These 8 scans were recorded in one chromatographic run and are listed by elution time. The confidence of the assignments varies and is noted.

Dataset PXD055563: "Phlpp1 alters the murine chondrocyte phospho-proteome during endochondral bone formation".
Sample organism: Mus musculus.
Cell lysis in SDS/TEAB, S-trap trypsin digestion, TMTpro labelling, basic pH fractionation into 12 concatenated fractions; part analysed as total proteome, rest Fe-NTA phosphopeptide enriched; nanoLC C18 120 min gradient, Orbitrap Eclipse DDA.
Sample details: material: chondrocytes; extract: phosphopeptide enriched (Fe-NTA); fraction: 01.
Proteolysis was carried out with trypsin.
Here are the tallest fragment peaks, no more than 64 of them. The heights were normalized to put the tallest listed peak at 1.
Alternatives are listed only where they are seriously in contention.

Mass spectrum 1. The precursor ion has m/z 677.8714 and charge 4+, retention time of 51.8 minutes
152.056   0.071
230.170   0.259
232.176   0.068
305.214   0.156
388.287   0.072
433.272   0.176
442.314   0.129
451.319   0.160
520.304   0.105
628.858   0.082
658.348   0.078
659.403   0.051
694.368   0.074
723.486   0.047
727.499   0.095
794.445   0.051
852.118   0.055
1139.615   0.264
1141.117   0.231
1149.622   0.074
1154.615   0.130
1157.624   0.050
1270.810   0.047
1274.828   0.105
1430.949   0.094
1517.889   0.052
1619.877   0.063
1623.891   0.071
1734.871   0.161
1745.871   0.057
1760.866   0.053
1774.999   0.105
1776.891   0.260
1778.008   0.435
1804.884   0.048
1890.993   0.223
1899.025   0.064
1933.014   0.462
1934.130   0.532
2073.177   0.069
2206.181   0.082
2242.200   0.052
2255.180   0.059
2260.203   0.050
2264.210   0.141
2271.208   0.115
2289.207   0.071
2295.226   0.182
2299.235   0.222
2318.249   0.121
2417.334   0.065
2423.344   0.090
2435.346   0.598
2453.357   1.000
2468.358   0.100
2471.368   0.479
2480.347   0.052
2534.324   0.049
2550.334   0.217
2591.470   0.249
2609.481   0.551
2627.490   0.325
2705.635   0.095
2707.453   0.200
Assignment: (+304.21)-QSSSPY(+79.97)EDK(+304.21)DK(+304.21)K(+304.21) (0.80) or (+304.21)-QSSS(+79.97)PYEDK(+304.21)DK(+304.21)K(+304.21) (0.05)
The peaks do not settle the modification site.
Fragment annotation, assuming the first:
451.319  y1
442.314  y2²⁺
1430.949  y4
433.272  b1
520.304  b2
694.368  b4
305.214  tag ion

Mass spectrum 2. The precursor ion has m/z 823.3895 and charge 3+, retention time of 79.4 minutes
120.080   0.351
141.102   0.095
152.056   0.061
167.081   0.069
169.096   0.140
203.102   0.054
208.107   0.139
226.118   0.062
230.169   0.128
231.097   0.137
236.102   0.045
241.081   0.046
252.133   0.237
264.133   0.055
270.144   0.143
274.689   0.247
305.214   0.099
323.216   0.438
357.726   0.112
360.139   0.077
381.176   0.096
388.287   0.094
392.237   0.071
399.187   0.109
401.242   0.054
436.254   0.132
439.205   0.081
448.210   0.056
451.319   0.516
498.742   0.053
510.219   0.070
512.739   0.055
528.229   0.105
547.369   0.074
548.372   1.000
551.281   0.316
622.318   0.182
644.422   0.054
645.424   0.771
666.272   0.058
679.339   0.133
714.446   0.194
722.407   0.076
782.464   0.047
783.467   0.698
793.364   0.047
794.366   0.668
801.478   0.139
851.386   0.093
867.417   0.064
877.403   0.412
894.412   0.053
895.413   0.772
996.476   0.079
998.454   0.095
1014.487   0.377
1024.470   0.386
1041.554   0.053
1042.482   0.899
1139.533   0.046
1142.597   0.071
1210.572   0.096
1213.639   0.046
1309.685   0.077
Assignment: (+304.21)-MDAGDTFPATEESS(+79.97)PPK(+304.21) (0.98)
Fragment annotation:
451.319  y1
548.372  y2
274.689  y2²⁺
645.424  y3
323.216  y3²⁺
436.254  b1
551.281  b2
622.318  b3
679.339  b4
794.366  b5
895.413  b6
1042.482  b7
1139.533  b8
1210.572  b9
714.446  y4-H3PO4
357.726  y4-H3PO4²⁺
801.478  y5-H3PO4
401.242  y5-H3PO4²⁺
877.403  b6-H2O
1024.470  b7-H2O
867.417  a6
1014.487  a7
141.102  PA-CO internal
169.096  PA internal
203.102  TE-CO internal
231.097  TE internal
252.133  PAT-H2O internal
270.144  PAT internal
360.139  TEE internal
399.187  PATE internal
528.229  PATEE internal
120.080  immonium F
305.214  tag ion

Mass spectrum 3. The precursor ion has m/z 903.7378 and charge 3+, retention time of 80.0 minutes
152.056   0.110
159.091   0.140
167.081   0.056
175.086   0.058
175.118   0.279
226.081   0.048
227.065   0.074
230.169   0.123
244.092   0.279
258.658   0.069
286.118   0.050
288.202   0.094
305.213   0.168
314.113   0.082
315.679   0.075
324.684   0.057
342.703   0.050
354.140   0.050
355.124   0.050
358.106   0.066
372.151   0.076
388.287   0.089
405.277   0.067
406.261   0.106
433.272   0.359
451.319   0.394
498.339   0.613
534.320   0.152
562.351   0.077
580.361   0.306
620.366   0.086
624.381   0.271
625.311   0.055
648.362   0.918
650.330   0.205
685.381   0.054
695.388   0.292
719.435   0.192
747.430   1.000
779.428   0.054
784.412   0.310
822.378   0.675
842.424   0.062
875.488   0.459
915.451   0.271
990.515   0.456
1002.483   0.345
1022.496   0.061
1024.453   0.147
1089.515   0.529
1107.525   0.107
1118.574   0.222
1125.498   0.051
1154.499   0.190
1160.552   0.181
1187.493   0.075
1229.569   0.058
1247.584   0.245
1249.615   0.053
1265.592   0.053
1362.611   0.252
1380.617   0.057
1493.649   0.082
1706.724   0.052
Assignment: (+304.21)-QTNVQDQMDSASSMC(+57.02)GS(+79.97)PLIR (0.99)
Fragment annotation:
175.118  y1
288.202  y2
498.339  y4
1187.493  y10
433.272  b1
534.320  b2
648.362  b3
747.430  b4
875.488  b5
990.515  b6
1118.574  b7
1249.615  b8
624.381  y6-H3PO4
784.412  y7-H3PO4
915.451  y8-H3PO4
1002.483  y9-H3PO4
1089.515  y10-H3PO4
1160.552  y11-H3PO4
1247.584  y12-H3PO4
1362.611  y13-H3PO4
1493.649  y14-H3PO4
405.277  a1
620.366  a3
719.435  a4
244.092  QD internal
372.151  QDQ internal
305.213  tag ion

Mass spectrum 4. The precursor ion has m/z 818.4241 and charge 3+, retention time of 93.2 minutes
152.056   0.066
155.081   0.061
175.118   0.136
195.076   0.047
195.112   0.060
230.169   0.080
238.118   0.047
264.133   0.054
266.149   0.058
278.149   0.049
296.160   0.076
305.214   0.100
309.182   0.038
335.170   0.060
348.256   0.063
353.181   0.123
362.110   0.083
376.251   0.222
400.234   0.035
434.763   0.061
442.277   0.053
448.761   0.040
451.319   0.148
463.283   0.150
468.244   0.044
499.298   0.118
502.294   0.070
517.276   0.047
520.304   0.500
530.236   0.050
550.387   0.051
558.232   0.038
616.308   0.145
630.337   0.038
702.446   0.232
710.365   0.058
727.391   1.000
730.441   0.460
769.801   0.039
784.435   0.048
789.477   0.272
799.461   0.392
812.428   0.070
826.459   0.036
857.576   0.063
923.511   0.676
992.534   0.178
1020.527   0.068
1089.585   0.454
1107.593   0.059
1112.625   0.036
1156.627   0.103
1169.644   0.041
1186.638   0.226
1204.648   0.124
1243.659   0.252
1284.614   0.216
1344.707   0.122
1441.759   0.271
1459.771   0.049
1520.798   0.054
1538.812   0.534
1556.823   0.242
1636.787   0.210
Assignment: (+304.21)-ASGPLSPPTGPPS(+79.97)PVPMGPAVR (0.80) or (+304.21)-ASGPLS(+79.97)PPTGPPSPVPMGPAVR (0.15)
The peaks do not settle the modification site.
Fragment annotation, assuming the first:
175.118  y1
442.277  y4
499.298  y5
630.337  y6
727.391  y7
826.459  y8
923.511  y9
1284.614  y12
1636.787  y16
376.251  b1
463.283  b2
520.304  b3
730.441  b5
1112.625  b9
1169.644  b10
710.365  y7-NH3
992.534  y10-H3PO4
1089.585  y11-H3PO4
1186.638  y12-H3PO4
1243.659  y13-H3PO4
1344.707  y14-H3PO4
1441.759  y15-H3PO4
1538.812  y16-H3PO4
502.294  b3-H2O
799.461  b6-H2O
348.256  a1
702.446  a5
155.081  GP internal
195.112  PP internal
278.149  PPT-H2O internal
296.160  PPT internal
353.181  PPTG internal
362.110  PPS(+79.97) internal
558.232  PPS(+79.97)PV internal
305.214  tag ion

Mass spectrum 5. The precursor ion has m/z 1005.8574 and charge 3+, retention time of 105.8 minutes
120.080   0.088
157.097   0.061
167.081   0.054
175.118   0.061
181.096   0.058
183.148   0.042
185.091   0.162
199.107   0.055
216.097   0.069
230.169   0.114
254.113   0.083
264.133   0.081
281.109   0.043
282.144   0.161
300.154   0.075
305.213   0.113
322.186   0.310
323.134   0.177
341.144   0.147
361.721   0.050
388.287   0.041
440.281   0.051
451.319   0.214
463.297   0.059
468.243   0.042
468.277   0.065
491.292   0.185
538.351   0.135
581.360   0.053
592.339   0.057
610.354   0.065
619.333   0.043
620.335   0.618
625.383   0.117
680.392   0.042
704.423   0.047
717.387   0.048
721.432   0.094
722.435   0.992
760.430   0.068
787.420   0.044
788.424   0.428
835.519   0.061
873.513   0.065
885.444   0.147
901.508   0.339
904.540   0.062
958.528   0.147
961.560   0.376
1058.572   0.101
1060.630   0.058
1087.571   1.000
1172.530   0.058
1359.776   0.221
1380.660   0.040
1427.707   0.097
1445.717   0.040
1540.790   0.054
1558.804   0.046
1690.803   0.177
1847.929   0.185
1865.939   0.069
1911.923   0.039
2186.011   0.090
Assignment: (+304.21)-WEPALGEPSSSIPTTVGS(+79.97)LPSSK(+304.21) (0.99)
Fragment annotation:
451.319  y1
538.351  y2
625.383  y3
722.435  y4
361.721  y4²⁺
835.519  y5
491.292  b1
620.335  b2
717.387  b3
788.424  b4
901.508  b5
958.528  b6
1087.571  b7
1445.717  b11
1558.804  b12
704.423  y4-H2O
904.540  y6-H3PO4
961.560  y7-H3PO4
1060.630  y8-H3PO4
1359.776  y11-H3PO4
680.392  y11-H3PO4²⁺
1427.707  b11-H2O
1540.790  b12-H2O
463.297  a1
592.339  a2
760.430  a4
873.513  a5
157.097  VG internal
167.081  PS-H2O internal
181.096  PT-H2O internal
185.091  PS internal
199.107  PT internal
282.144  LGE-H2O internal
300.154  LGE internal
468.243  PALGE internal
305.213  tag ion

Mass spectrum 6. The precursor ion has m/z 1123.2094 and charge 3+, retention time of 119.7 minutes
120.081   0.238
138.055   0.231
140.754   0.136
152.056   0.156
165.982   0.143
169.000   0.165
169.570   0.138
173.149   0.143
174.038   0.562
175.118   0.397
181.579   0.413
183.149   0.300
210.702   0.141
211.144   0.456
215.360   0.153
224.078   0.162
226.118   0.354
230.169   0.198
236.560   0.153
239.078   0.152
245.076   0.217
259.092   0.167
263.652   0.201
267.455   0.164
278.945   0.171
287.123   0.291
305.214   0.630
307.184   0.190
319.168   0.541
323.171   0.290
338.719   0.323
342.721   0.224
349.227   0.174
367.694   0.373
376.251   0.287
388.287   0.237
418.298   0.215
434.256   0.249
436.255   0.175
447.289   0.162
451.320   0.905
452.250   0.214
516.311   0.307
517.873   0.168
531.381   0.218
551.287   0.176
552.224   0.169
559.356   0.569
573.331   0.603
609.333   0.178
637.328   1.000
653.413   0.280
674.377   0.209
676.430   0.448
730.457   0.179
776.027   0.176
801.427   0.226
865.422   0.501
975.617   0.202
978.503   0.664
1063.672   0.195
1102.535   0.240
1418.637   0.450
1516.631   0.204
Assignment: (+304.21)-M(+15.99)GQPMLPILPPQLDSNDS(+79.97)ETEDATVLR (0.50) or (+304.21)-M(+15.99)GQPMLPILPPQLDSNDSET(+79.97)EDATVLR (0.40)
The peaks do not settle the modification site.
Fragment annotation, assuming the first:
175.118  y1
559.356  y5
674.377  y6
452.250  b1
637.328  b3
865.422  b5
978.503  b6
1102.535  y10-H3PO4
1418.637  y13-H3PO4
573.331  b3-CH4SO
801.427  b5-CH4SO
609.333  a3
323.171  PPQ internal
436.255  LPPQ internal
305.214  tag ion

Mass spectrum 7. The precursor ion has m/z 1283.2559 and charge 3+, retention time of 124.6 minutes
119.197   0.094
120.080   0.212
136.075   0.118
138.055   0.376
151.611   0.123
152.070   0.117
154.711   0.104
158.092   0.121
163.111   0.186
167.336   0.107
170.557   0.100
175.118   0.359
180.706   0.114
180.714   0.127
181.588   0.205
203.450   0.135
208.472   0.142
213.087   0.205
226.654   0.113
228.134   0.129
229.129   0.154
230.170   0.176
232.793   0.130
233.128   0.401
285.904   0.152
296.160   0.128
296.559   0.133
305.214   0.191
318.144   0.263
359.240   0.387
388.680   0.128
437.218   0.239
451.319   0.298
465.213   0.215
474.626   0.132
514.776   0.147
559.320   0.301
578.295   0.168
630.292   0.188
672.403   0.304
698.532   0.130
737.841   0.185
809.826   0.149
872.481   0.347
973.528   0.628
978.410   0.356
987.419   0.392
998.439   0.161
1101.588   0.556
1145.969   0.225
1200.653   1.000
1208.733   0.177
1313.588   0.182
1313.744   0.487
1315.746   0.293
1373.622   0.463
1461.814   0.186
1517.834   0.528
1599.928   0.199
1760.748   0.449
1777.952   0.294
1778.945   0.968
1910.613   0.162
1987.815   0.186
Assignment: (+304.21)-SQGPRDT(+79.97)DDDEEEPDPYGFIVQTAEIAEIAR (0.50) or (+304.21)-S(+79.97)QGPRDTDDDEEEPDPYGFIVQTAEIAEIAR (0.45)
The peaks do not settle the modification site.
Fragment annotation, assuming the first:
175.118  y1
359.240  y3
559.320  y5
672.403  y6
872.481  y8
973.528  y9
1101.588  y10
1200.653  y11
1313.744  y12
1517.834  y14
1777.952  y16
158.092  y1-NH3
229.129  y2-NH3
514.776  b7-H3PO4²⁺
1373.622  b10-H3PO4
1760.748  b13-H3PO4
213.087  PD internal
228.134  VQ internal
318.144  PYG internal
465.213  PYGF internal
578.295  PYGFI internal
120.080  immonium F
136.075  immonium Y
305.214  tag ion

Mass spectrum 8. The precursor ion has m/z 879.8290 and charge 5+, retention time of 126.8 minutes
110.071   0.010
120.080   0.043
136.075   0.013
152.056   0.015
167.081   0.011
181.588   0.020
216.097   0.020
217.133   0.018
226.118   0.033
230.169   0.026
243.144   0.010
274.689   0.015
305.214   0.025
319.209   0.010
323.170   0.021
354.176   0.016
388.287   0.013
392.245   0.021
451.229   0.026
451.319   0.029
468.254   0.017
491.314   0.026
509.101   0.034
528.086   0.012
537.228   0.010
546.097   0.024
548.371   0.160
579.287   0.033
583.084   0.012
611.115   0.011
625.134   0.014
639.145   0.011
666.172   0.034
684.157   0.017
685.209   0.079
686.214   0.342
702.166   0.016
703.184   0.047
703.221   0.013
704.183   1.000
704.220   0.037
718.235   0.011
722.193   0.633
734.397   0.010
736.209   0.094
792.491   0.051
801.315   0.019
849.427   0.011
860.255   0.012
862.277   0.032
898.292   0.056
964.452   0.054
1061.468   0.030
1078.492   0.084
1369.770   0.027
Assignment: (+304.21)-SVNEDDNPPS(+79.97)PIGGDMMDSLISQLQPPQQQPFPK(+304.21) (0.60) or (+304.21)-SVNEDDNPPSPIGGDMMDS(+79.97)LISQLQPPQQQPFPK(+304.21) (0.15) or (+304.21)-SVNEDDNPPSPIGGDMMDSLIS(+79.97)QLQPPQQQPFPK(+304.21) (0.15)
The peaks do not settle the modification site.
Fragment annotation, assuming the first:
451.319  y1
548.371  y2
274.689  y2²⁺
792.491  y4
392.245  b1
491.314  b2
734.397  b4
849.427  b5
964.452  b6
1078.492  b7
1061.468  b7-NH3
120.080  immonium F
305.214  tag ion